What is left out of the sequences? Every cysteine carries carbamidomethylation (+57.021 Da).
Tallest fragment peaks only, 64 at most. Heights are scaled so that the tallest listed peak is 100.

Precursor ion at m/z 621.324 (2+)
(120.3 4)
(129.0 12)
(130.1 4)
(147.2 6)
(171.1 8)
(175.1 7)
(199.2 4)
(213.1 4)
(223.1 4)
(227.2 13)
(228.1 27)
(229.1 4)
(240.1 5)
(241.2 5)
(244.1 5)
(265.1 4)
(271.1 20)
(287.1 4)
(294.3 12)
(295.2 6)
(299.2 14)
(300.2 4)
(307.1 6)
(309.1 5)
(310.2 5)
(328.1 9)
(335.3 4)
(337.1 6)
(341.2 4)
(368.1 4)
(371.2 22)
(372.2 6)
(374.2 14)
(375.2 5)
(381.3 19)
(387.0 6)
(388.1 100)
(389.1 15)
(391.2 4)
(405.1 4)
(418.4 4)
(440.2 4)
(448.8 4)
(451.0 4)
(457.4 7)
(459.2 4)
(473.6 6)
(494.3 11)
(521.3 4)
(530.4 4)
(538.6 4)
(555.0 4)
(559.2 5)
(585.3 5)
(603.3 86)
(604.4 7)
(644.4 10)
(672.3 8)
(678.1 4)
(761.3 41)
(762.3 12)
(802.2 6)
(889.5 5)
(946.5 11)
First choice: unknown

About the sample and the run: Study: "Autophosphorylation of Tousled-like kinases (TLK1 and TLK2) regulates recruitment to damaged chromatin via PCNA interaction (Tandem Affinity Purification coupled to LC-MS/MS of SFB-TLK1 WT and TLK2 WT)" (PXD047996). The sample derives from Homo sapiens. Experimental condition: strain: HEK293T; material: cell lysate, soluble fraction; genotype: overexpression of SFB-tagged TLK1 wild type; treatment: bait SFB-TLK1; time: 24 hours after transfection; medium: DMEM with 10% fetal bovine serum; extract: tandem affinity purification (streptavidin, S-protein). Spectrometer: Orbitrap Fusion. Fragments were measured at unit resolution, so match them within 0.5 m/z.